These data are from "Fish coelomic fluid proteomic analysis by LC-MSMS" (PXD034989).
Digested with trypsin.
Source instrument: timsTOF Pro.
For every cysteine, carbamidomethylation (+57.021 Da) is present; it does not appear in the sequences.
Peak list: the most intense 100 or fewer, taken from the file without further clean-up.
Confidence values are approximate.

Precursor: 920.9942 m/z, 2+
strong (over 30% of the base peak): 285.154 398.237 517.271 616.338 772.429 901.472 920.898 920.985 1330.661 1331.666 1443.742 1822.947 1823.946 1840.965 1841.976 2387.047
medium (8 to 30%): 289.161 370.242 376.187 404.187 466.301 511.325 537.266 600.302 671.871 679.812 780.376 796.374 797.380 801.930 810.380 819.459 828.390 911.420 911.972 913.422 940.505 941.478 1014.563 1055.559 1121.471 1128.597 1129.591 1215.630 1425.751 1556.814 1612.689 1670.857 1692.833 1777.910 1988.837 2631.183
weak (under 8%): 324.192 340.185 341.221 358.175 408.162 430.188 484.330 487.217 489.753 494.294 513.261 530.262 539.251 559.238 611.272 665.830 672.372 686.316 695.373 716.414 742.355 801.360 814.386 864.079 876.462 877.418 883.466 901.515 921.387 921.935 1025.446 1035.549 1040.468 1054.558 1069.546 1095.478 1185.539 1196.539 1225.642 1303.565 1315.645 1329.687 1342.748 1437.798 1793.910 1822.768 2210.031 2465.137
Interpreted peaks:
| m/z | ion |
|---|---|
| 285.154 | b3 |
| 289.161 | y2 |
| 370.242 | a4 |
| 398.237 | b4 |
| 404.187 | y3 |
| 494.294 | b5-NH3 |
| 511.325 | b5 |
| 517.271 | y4 |
| 600.302 | y11-NH3(2+) |
| 616.338 | y5 |
| 665.830 | y12(2+) |
| 695.373 | b7-NH3 |
| 772.429 | y7 |
| 883.466 | y8-H2O |
| 901.472 | y8 |
| 911.972 | precursor-H2O(2+) |
| 920.985 | precursor(2+) |
| 940.505 | b9 |
| 1014.563 | y9 |
| 1069.546 | b10 |
| 1225.642 | b12 |
| 1330.661 | y12 |
| 1331.666 | y12+i |
| 1437.798 | b14 |
| 1443.742 | y13 |
| 1556.814 | y14 |
| 1670.857 | y15 |
| 1840.965 | precursor |
| 1841.976 | precursor+i |
Peptide call: GINILNSDLEGVVLDNR - 0.99
Chemical formula: C78H133N23O28
Intensity explained: 56%
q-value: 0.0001
Source protein: Complement component C8 beta chain (LOC116045616, A0A8D0AA01)
Position in protein: 178-194
Order taken from the database: G1-I2, N6-D8, G11-V12, N16-R17